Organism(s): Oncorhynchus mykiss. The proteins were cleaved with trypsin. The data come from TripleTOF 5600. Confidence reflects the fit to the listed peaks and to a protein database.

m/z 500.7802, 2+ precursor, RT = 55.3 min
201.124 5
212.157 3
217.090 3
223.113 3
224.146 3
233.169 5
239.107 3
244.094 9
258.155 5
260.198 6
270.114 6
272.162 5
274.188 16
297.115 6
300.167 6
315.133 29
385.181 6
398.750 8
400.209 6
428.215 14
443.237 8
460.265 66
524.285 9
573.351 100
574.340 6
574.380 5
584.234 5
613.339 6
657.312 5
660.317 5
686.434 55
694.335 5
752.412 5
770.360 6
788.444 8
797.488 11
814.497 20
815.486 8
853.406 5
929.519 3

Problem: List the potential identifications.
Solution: ADQLIWVR 0.99

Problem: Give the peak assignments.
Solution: 244.094 int. DQ | 274.188 y2+ | 297.115 b3-H2O+ | 315.133 b3+ | 428.215 b4+ | 443.237 y3-NH3+ | 460.265 y3+ | 573.351 y4+ | 686.434 y5+ | 814.497 y6+ | 929.519 y7+